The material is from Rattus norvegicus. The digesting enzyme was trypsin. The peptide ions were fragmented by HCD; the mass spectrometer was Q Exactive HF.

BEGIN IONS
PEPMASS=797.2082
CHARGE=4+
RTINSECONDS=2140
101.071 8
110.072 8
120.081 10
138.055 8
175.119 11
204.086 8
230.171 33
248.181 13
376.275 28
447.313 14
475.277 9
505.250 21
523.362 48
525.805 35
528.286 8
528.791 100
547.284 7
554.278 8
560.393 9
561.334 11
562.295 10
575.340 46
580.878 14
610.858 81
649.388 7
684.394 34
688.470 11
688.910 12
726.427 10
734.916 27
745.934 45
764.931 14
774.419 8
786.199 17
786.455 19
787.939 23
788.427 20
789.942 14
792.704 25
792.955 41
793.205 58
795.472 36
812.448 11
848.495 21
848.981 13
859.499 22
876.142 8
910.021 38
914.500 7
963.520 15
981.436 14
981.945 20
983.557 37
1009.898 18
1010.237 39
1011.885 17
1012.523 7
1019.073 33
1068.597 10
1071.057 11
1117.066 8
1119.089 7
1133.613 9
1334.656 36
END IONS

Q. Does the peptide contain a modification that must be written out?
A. Yes, it bears a TMT 6/10/11-plex tag on the N-terminus, a TMT 6/10/11-plex tag on K1, carbamidomethylation on C3, a TMT 6/10/11-plex tag on K16 and a TMT 6/10/11-plex tag on K21.

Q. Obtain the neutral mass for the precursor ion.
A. 3184.804 Da, from (m/z − 1.00728) × 4.

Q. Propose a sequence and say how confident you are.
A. [+229.1629]-K[+229.1629]TC[+57.0215]TTVAFTQVNSEDK[+229.1629]GALAK[+229.1629]
Confidence in the match: 0.99

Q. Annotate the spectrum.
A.
- 101.07: imm(Q)
- 120.08: imm(F)
- 230.17: intact tag
- 376.28: y1
- 447.31: y2
- 475.28: b4 2+
- 523.36: y6 2+
- 525.81: b5 2+
- 560.39: y3
- 575.34: b6 2+
- 580.88: y7 2+
- 610.86: b7 2+
- 684.39: b8 2+
- 688.47: b2
- 688.91: y9 2+
- 734.92: b9 2+
- 745.93: y10 2+
- 786.46: y11-H2O 2+
- 789.94: b10-H2O 2+
- 792.70: parent-H2O 4+
- 792.96: parent-NH3 4+
- 793.21: parent-NH3 4+ isotope
- 795.47: y11 2+
- 848.50: b3
- 859.50: y12 2+
- 876.14: b18 3+
- 910.02: y13 2+
- 983.56: y14 2+
- 1019.07: y15 2+
- 1068.60: y16 2+
- 1071.06: b15 2+

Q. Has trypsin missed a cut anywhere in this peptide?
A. 2, on the C-terminal side of K1 and K16.

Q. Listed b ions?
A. b2, b3, b4, b5, b6, b7, b8, b9, b15 and b18.